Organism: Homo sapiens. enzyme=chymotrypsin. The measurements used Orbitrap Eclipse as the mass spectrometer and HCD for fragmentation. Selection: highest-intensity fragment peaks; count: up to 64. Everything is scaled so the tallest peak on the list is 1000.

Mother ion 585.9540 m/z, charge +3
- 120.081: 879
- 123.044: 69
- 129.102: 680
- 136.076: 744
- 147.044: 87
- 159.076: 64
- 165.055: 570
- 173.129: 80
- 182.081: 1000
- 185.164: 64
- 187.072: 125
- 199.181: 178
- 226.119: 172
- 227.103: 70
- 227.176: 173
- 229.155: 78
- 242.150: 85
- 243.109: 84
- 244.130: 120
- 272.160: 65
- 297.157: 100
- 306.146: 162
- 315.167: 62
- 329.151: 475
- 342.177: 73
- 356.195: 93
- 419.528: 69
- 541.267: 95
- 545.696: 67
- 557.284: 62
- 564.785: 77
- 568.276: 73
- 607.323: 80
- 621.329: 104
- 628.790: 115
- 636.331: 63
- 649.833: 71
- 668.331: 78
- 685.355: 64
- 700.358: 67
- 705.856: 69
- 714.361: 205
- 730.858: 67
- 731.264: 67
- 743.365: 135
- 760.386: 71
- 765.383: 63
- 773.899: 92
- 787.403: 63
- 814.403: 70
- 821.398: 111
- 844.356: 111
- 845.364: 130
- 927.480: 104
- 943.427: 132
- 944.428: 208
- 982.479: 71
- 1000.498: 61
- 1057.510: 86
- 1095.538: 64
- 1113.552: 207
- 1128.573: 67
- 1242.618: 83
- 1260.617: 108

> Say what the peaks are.
m/z 182.081: y1
m/z 329.151: y2
m/z 187.072: b2
m/z 315.167: b3
m/z 541.267: b5
m/z 743.365: b7
m/z 1000.498: b9
m/z 1128.573: b10
m/z 564.785: b10^2
m/z 621.329: b11^2
m/z 649.833: b12^2
m/z 714.361: b13^2
m/z 297.157: b3-H2O
m/z 982.479: b9-H2O
m/z 705.856: b13-NH3^2
m/z 159.076: a2
m/z 227.103: int PE
m/z 242.150: int QL
m/z 244.130: int DK
m/z 120.081: imm F
m/z 136.076: imm Y

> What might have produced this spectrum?
ADKPETTKEQLGEFY (firm, 99%)

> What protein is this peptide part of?
Alpha-1-acid glycoprotein 2 (ORM2, P19652), residues 146 to 160; the same sequence is also encoded elsewhere (other genes: 1).

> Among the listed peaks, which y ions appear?
y1 and y2.